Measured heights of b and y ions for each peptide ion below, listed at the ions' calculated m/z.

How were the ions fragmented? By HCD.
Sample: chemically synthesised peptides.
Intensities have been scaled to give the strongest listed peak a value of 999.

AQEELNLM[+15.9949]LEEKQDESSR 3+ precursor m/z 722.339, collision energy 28
(175.119;21) y1, (200.103;462) b2, (329.146;97) b3,
(349.183;32) y3, (425.207;21) y7(2+), (458.188;32) b4,
(478.226;64) y4, (489.728;21) y8(2+), (554.249;21) y9(2+),
(571.272;21) b5, (593.253;54) y5, (610.791;64) y10(2+),
(684.309;129) y11(2+), (721.311;64) y6, (722.853;183) b12(2+),
(740.851;107) y12(2+), (797.872;333) y13(2+), (849.406;54) y7,
(854.415;322) y14(2+), (918.936;322) y15(2+), (978.449;43) y8,
(983.457;999) y16(2+), (1107.491;43) y9, (1220.575;43) y10,
(1367.611;21) y11

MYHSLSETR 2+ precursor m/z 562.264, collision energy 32
(175.119;60) y1, (276.167;300) y2, (295.111;30) b2,
(405.209;20) y3, (415.212;999) y7(2+), (432.170;270) b3,
(492.241;150) y4, (496.743;140) y8(2+), (519.202;60) b4,
(605.325;240) y5, (632.286;20) b5, (692.357;799) y6,
(829.416;320) y7, (848.361;10) b7, (992.480;60) y8

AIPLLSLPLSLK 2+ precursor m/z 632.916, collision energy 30
(147.113;50) y1, (185.128;60) b2, (260.197;10) y2,
(282.181;30) b3, (347.229;30) y3, (395.265;50) b4,
(508.349;20) b5, (540.855;999) y10(2+), (557.366;240) y5,
(670.450;80) y6, (757.482;380) y7, (870.566;659) y8,
(983.650;170) y9, (1080.703;240) y10

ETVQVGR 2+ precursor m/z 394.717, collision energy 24
(175.119;60) y1, (230.137;100) y4(2+), (231.098;110) b2,
(232.140;829) y2, (279.672;170) y5(2+), (330.195;20) y6(2+),
(331.209;819) y3, (459.267;999) y4, (558.336;500) y5,
(659.383;60) y6